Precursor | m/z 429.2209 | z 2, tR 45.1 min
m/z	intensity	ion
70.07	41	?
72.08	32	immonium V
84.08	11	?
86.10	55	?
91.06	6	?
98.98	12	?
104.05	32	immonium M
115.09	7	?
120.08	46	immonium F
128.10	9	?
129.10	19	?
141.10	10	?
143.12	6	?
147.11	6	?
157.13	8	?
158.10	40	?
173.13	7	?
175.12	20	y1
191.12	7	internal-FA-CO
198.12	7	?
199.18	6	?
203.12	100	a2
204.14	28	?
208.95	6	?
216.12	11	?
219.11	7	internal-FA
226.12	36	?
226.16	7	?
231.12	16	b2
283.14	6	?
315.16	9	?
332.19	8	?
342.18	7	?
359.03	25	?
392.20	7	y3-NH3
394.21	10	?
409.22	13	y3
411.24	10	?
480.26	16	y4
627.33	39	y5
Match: MVFAFSR (near certain, 99%)
Precursor error: +0.8 ppm
Share of listed intensity explained: 45%
Protein's organism: Streptomyces peucetius
Measured neutral mass: 856.427 Da

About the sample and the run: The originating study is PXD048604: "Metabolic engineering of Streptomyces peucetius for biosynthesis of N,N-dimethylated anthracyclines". The sample analysed here came from Streptomyces peucetius subsp. caesius. Digest: trypsin. The measurements used Q Exactive HF as the mass spectrometer and HCD for fragmentation.